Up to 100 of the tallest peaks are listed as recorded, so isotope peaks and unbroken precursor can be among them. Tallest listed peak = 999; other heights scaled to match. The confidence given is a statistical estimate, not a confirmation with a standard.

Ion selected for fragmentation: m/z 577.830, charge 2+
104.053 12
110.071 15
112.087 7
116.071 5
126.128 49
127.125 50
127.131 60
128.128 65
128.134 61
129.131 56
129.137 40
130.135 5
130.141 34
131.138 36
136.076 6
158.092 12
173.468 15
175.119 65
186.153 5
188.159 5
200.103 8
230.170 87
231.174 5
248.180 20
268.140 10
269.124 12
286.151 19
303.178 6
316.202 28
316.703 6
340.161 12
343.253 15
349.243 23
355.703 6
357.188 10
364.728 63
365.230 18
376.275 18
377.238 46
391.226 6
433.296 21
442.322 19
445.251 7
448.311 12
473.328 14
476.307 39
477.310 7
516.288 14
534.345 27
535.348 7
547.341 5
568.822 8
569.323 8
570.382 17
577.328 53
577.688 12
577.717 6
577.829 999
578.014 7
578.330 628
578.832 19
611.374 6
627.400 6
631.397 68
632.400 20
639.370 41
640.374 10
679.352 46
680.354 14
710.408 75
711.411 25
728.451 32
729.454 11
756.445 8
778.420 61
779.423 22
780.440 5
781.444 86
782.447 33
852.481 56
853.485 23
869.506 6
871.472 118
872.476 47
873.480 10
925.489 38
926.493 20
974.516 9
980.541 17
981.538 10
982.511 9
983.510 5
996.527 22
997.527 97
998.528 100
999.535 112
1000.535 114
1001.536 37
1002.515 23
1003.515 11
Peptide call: (tmt)-FVYAAAQR
Certainty: 0.99
Molecular formula: C51[13C]4H84N13[15N]O13
Matched intensity: 68%
Backbone bonds with an ion: 7 of 7
Ion assignments:
mz,ion
112.087,imm. R-NH3
126.128,reporter ion
127.125,reporter ion
127.131,reporter ion
128.128,reporter ion
128.134,reporter ion
129.131,reporter ion
129.137,reporter ion
130.135,reporter ion
130.141,reporter ion
131.138,reporter ion
136.076,imm. Y
158.092,y1-NH3
175.119,y1
230.170,tag ion
231.174,tag ion M+1
286.151,y2-NH3
303.178,y2
349.243,a1
357.188,y3-NH3
377.238,b1
445.251,y4
448.311,a2
476.307,b2
477.310,b2 M+1
516.288,y5
568.822,precursor-H2O++
569.323,precursor-H2O++ M+1
577.829,precursor++
578.330,precursor++ M+1
578.832,precursor++ M+2
611.374,a3
639.370,b3
640.374,b3 M+1
679.352,y6
680.354,y6 M+1
710.408,b4
711.411,b4 M+1
778.420,y7
779.423,y7 M+1
781.444,b5
782.447,b5 M+1
852.481,b6
853.485,b6 M+1
980.541,b7
981.538,b7 M+1
Likely interfering peptide: (tmt)-IVQGEDMPPTGK(tmt) (3+, m/z 577.32): y1 376.275, y2 433.296, b2 442.322, y3 534.345, b3 570.382, b4 627.400, y4 631.397, y5 728.451, b5 756.445, b6 871.472, y7 974.516, b7 1002.515

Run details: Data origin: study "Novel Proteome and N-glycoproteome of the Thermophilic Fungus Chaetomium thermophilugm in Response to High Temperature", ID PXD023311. Organism(s): Thermochaetoides thermophila. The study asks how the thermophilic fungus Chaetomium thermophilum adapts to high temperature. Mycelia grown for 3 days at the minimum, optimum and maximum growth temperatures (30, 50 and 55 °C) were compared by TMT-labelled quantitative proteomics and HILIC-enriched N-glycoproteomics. Conditions of this sample: strain: CGMCC 3.17990; material: mycelium; medium: CCM medium; time: 3 days growth; temperature: 30, 50 and 55 °C mixed in one TMT set; fraction: 15. Protease for the digest: trypsin. Mass spectrometer Q Exactive Plus, fragmentation HCD.